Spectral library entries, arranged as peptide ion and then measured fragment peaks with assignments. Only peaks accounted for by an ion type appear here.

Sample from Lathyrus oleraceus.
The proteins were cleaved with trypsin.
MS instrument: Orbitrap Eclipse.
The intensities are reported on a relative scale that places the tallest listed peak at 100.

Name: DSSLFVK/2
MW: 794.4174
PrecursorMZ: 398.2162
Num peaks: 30
72.081 6 imm. V
84.081 23 imm. K-NH3
86.096 23 imm. L/I
88.039 34 a1
120.081 54 imm. F
129.102 32 y1-H2O
130.086 37 y1-NH3
147.113 65 y1
173.129 27 int(SL-CO)
175.071 100 a2
185.056 15 b2-H2O
201.124 20 int(SL)
203.066 16 b2
219.150 22 int(FV-CO)
228.171 7 y2-H2O
233.165 11 int(LF-CO)
246.182 59 y2
247.144 7 int(FV)
261.160 17 int(LF)
272.088 15 b3-H2O
330.182 5 int(SLF-H2O)
348.192 45 int(SLF)
385.173 4 b4-H2O
393.250 65 y3
435.225 4 int(SSLF)
447.261 4 int(SLFV)
506.334 35 y4
575.355 3 y5-H2O
593.366 58 y5
680.398 10 y6
Confidence in the match: 0.99